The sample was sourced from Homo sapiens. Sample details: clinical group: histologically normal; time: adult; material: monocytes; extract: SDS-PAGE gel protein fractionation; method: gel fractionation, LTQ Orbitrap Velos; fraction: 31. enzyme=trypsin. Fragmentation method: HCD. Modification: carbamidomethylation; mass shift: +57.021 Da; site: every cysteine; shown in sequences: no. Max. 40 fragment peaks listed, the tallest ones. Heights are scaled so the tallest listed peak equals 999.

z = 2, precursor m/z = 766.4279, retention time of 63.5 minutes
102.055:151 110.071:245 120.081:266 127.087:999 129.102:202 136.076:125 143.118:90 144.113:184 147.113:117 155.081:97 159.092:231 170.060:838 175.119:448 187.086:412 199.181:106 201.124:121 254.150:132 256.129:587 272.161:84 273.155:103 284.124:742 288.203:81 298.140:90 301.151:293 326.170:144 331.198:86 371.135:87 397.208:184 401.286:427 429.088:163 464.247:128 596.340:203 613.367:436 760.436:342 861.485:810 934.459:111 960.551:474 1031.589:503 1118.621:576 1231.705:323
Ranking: {"[+43.0058]-KELSAVTFPDIIR": "99%"}
Calculated mass: 1530.8406 Da | Matched intensity: 60% | Cleavages seen: 10 of 12 | Observed mass: 1530.841 Da | Residues the ladder does not order: K1-E2, P9-D10
Peak annotations: imm(E) at 102.055, imm(F) at 120.081, a1 at 144.113, y1 at 175.119, internal LS at 201.124, internal LSA-H2O at 254.150, internal LSA at 272.161, a2 at 273.155, b2-NH3 at 284.124, y2 at 288.203, b2 at 301.151, internal PDI at 326.170, b3-NH3 at 397.208, y3 at 401.286, y5-NH3 at 596.340, y5 at 613.367, y6 at 760.436, y7 at 861.485, y8 at 960.551, y9 at 1031.589, y10 at 1118.621, y11 at 1231.705